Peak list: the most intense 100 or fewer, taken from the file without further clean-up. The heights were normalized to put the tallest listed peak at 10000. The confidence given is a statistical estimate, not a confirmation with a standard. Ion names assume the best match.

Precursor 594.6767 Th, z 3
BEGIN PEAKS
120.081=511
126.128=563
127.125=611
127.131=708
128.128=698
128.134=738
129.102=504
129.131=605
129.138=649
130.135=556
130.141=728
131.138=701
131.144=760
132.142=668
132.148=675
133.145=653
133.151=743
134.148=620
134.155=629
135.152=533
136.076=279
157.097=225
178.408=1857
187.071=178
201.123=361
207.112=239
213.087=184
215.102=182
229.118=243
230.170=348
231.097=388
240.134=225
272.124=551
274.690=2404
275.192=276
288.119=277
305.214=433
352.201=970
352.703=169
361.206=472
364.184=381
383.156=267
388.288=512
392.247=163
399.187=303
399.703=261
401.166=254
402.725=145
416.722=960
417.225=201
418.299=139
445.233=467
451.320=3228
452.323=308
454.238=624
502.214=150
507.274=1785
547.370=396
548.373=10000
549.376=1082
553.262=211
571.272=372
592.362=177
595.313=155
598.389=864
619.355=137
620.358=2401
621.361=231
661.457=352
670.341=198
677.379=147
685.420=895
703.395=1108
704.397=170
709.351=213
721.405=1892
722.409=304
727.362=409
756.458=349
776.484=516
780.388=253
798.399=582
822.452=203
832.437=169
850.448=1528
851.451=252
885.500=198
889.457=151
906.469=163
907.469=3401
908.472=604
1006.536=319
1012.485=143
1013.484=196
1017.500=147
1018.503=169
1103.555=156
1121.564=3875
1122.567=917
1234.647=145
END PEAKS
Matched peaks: 451.32: y1, 548.37: y2, 274.69: y2++, 661.46: y3, 776.48: y4, 392.25: b1, 507.27: b2, 620.36: b3, 721.41: b4, 850.45: b5, 907.47: b6, 1006.54: b7, 1121.56: b8, 1234.65: b9, 703.40: b4-H2O, 832.44: b5-H2O, 889.46: b6-H2O, 1103.56: b8-H2O, 592.36: a3, 822.45: a5, 129.10: internal-GV-CO, 157.10: internal-GV, 187.07: internal-EG, 201.12: internal-DI-CO, 213.09: internal-TE-H2O, 215.10: internal-VD, 229.12: internal-DI, 231.10: internal-TE, 272.12: internal-GVD, 288.12: internal-TEG, 401.17: internal-EGVD, 305.21: whole tag, 126.13: reporter ion, 127.13: reporter ion, 127.13: reporter ion, 128.13: reporter ion, 128.13: reporter ion, 129.13: reporter ion, 129.14: reporter ion, 130.14: reporter ion, 130.14: reporter ion, 131.14: reporter ion, 131.14: reporter ion, 132.14: reporter ion, 132.15: reporter ion, 133.15: reporter ion, 133.15: reporter ion, 134.15: reporter ion, 134.16: reporter ion, 135.15: reporter ion, 275.19: y2++ isotope, 452.32: y1 isotope, 549.38: y2 isotope, 621.36: b3 isotope, 704.40: b4-H2O isotope, 722.41: b4 isotope, 851.45: b5 isotope, 908.47: b6 isotope, 1122.57: b8 isotope
Candidate sequences:
- [TMTpro]-SDITEGVDIPK[TMTpro], probability 99%
Elemental formula: C66[13C]14H134N14[15N]4O26
Monoisotopic mass: 1781.0068 Da
Precursor mass error: +0.8 ppm
Intensity explained: 77%
Cleavages seen: 10 of 10
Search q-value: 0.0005
Organism: Homo sapiens
Observed mass: 1781.008 Da
Residues whose order the peaks leave open: none

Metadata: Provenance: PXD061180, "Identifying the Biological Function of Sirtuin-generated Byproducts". This one is from Homo sapiens. Recorded for this sample: strain: HCT116; material: cell lysate; extract: soluble fraction after 48-58 °C heat gradient; multiplexed treatments: water control, O-acetyl-ADP-ribose, ADP-ribose, nicotinamide, NAD, AMP (1 mM each). Peptides were generated by digestion with trypsin. Spectra from Orbitrap Fusion Lumos, fragmentation method HCD.